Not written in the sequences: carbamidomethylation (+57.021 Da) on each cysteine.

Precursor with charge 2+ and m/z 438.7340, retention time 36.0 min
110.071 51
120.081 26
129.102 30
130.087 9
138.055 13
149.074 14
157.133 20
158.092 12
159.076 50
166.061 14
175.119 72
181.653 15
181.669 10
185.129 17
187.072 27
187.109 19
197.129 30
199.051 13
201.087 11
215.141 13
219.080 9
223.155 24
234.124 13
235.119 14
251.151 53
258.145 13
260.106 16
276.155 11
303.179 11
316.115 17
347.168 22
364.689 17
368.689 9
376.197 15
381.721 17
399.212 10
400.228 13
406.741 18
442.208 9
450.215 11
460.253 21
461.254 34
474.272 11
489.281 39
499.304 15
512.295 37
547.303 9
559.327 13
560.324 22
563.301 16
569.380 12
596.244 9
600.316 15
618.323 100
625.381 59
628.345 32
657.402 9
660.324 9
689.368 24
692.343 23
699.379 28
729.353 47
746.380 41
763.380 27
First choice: LAELM[+15.9949]QR
Est. probability: 90%
Modified residues: oxidation on M5
Chemical formula: C36H65N11O12S
Theoretical neutral mass: 875.4535 Da
Precursor mass error: -0.0 ppm
Explained intensity: 20%
Order not shown by the fragments: none
Ion assignments: 157.133 [a2]; 158.092 [y1-NH3]; 175.119 [y1]; 185.129 [b2]; 303.179 [y2]; 450.215 [y3]; 499.304 [y4-CH4SO]; 563.301 [y4]; 628.345 [y5-CH4SO]; 692.343 [y5]; 699.379 [y6-CH4SO]; 763.380 [y6]

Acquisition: The sample under study is from Mycobacterium tuberculosis H37Rv. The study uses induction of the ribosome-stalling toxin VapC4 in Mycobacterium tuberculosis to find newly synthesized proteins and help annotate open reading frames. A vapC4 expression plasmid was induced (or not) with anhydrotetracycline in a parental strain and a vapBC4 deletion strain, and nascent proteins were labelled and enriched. Cleavage enzyme: trypsin. Data were collected on Orbitrap Eclipse.